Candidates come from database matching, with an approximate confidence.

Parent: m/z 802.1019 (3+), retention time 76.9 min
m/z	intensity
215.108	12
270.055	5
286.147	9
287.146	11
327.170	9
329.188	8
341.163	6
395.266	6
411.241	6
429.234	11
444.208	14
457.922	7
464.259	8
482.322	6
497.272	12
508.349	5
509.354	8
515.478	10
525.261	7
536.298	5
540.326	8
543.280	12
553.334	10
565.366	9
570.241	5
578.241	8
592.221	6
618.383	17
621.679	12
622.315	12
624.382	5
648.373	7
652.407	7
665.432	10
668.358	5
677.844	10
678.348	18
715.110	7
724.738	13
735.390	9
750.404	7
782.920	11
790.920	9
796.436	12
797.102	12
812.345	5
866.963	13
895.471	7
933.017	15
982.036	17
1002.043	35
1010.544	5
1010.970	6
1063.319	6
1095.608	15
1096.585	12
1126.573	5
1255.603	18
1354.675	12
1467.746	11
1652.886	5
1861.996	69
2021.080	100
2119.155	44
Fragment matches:
395.266 int(PLAL)
464.259 y4
497.272 y9-H2O++
508.349 int(PLALL)
525.261 b6-H2O
543.280 b6
622.315 b7-H2O
648.373 y6
677.844 y12++
735.390 b8-H2O
790.920 y14++
796.436 p-NH3+++
982.036 y18++
1002.043 y19-NH3++
1010.544 y19++
1095.608 y21++
1126.573 y10
1255.603 y11
1354.675 y12
1467.746 y13
1861.996 y17
2119.155 y20
Possible identities:
1. DVAVGTPLALLVEDPEHLAAFAR, probability 99%
Chemical formula: C109H174N28O33; Precursor error: +1.7 ppm; Bond coverage: 12 of 22; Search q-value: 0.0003; Neutral mass: 2403.284 Da; Order not shown by the fragments: D1-V2, P7-A9, D14-H17, L18-A19, A20-R23

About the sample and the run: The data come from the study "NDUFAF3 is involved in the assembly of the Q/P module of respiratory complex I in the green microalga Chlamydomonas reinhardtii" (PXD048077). The sample was prepared from Chlamydomonas reinhardtii. Conditions of this sample: material: purified mitochondria; extract: immunoprecipitation eluate. The proteins were cleaved with trypsin. Spectrometer: Q Exactive.